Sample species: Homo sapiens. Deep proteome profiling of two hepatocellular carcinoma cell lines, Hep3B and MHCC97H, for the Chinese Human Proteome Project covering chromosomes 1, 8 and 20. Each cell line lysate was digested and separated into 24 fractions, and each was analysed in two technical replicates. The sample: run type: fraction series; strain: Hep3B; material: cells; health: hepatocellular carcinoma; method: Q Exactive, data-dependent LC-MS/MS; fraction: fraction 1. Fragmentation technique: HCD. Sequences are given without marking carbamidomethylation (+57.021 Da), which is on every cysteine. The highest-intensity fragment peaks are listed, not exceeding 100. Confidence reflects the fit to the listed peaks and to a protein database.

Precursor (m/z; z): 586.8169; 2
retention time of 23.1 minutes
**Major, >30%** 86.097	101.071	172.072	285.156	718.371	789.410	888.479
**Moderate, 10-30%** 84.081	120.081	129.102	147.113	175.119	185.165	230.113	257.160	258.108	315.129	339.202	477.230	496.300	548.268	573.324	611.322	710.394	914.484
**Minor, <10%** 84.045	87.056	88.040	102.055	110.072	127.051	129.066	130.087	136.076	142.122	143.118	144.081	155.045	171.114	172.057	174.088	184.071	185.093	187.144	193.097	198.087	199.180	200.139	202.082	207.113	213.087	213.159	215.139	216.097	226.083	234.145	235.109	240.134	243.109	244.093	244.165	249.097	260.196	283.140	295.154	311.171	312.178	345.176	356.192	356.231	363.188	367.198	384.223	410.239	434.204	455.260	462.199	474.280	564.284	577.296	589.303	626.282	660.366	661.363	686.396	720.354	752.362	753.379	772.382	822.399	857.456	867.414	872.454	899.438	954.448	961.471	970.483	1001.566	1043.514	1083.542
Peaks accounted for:
- y1, 147.113
- y2, 234.145
- y3, 363.188
- y4, 477.230
- y5, 548.268
- y7, 718.371
- y8, 789.410
- y9, 888.479
- y10, 1001.566
- b2, 172.072
- b3, 285.156
- b4, 384.223
- b5, 455.260
- y1-H2O, 129.102
- y1-NH3, 130.087
- y3-H2O, 345.176
- y8-NH3, 772.382
- b2-NH3, 155.045
- b4-NH3, 367.198
- a3, 257.160
- a4, 356.231
- AG-CO internal, 101.071
- AG internal, 129.066
- VA-CO internal, 143.118
- VA internal, 171.114
- IV-CO internal, 185.165
- IV internal, 213.159
- NE-CO internal, 216.097
- NE-H2O internal, 226.083
- NE internal, 244.093
- ANE internal, 315.129
- GIAN internal, 356.192
- immonium E-H2O, 84.045
- immonium K-NH3, 84.081
- immonium L/I, 86.097
- immonium N, 87.056
- immonium E, 102.055
Hits:
1. GNIVAGIANESK (0.99)
Mods: none | Formula: C49H85N15O18 | Precursor error: -0.4 ppm | Share of listed intensity explained: 61% | Bond coverage: 9 of 11 | Protein match: GMP synthase [glutamine-hydrolyzing] (GMPS, P49915) | Position in protein: 171-182 | Species: Homo sapiens | Precursor neutral mass: 1171.619 Da | Order taken from the database: G1-N2, G6-I7